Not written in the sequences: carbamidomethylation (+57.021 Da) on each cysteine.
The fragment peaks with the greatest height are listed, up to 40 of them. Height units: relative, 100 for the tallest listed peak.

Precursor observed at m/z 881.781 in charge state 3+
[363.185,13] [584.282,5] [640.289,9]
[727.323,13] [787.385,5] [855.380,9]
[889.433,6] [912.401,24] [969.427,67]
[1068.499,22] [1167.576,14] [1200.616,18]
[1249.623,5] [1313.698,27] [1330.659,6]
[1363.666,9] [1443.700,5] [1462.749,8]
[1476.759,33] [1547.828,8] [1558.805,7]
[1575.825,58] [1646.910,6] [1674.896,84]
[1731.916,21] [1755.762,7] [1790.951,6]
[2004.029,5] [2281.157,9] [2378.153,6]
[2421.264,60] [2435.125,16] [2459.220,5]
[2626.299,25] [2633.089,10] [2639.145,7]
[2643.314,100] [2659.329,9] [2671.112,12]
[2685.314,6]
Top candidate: YQHGIAVIGNFLYVVGGQSNYDTK
Probability correct: 0.90
PTMs: none | Formula: C121H179N31O36 | Monoisotopic mass: 2642.3129 Da | Cleavages seen: 10 of 23
Fragment ions: 363.19 y3, 584.28 y11++, 640.29 y5, 727.32 y6, 787.39 y14-NH3++, 855.38 y7, 912.40 y8, 969.43 y9, 1068.50 y10, 1167.58 y11, 1200.62 b11, 1313.70 b12, 1443.70 y13, 1476.76 b13, 1547.83 a14, 1558.81 b14-NH3, 1575.83 b14, 1646.91 a15, 1674.90 b15, 1731.92 b16, 2004.03 b19, 2281.16 b21, 2378.15 b22-H2O, 2643.31 precursor

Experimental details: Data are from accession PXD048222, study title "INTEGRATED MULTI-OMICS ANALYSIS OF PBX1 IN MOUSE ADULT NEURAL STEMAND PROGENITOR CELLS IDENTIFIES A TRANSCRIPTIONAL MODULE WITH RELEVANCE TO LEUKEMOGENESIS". The sample was prepared from Mus musculus. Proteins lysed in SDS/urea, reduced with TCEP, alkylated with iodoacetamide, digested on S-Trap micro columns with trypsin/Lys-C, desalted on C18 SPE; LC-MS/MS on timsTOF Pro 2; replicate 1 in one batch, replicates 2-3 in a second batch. Digestion of the proteins employed trypsin. Data acquired on timsTOF Pro 2. Note that fragments of known charge are reported as if singly charged.